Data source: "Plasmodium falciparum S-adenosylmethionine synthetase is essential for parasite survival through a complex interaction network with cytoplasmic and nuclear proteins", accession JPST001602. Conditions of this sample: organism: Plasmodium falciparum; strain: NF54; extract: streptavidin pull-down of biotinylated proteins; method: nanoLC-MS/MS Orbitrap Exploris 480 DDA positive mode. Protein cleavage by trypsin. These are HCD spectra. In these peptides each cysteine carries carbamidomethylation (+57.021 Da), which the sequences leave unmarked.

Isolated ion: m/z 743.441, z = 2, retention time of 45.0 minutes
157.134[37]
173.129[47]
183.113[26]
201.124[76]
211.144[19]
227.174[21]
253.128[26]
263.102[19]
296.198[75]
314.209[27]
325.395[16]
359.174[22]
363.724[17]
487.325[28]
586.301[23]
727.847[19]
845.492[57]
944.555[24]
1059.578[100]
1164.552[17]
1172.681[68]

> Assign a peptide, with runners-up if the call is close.
LSILDVNMINIIK
Conf.: confident, 99%
Next best: -

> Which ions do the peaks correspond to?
[(173.129, "a2"), (183.113, "b2-H2O"), (201.124, "b2"), (227.174, "internal IL"), (296.198, "b3-H2O"), (314.209, "b3"), (359.174, "internal NMI"), (487.325, "y4"), (845.492, "y7"), (944.555, "y8"), (1059.578, "y9"), (1172.681, "y10")]

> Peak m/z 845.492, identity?
m/z 845.492 is labelled y7, which refers to the last 7 residues (NMINIIK), charge 1+.